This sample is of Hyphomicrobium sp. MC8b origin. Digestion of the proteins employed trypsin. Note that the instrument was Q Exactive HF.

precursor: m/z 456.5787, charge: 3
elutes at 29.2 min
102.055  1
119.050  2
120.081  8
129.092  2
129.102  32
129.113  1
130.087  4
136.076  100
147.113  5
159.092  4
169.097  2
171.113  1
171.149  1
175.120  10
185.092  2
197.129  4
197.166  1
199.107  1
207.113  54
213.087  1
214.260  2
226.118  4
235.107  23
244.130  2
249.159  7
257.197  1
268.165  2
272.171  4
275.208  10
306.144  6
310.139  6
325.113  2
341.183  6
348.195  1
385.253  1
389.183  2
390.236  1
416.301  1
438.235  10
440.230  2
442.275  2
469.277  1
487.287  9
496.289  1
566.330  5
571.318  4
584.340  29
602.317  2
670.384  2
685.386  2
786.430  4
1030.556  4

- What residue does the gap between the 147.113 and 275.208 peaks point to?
  The step is 128.095; lysine (K) has residue mass 128.095 and matches it.

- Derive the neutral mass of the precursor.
  Using (m/z − 1.00728) × 3, the mass is 1366.714 Da.

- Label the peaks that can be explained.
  {"y1": 147.113, "y2": 275.208, "y3": 390.236, "y4": 487.287, "y5": 584.340, "y6": 685.386, "y7": 786.430, "b2": 235.107, "b3": 306.144, "y1-H2O": 129.102, "y1-NH3": 130.087, "y2-H2O": 257.197, "y4-H2O": 469.277, "y5-H2O": 566.330, "a2": 207.113, "internal TP-CO": 171.113, "internal PD-CO": 185.092, "internal TP": 199.107, "internal PD": 213.087, "internal PPD": 310.139, "internal PDK": 341.183, "internal PPDK": 438.235, "Imm-Y": 136.076}

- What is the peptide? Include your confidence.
  AYAYITTPPDKK
Estimated confidence: 99%
Apparently also in the isolation window: GSVVEGPIR, charge 2, m/z 457.26; its peaks: y1 175.120, b3 244.130, y3 385.253, y4 442.275, y5 571.318, y6 670.384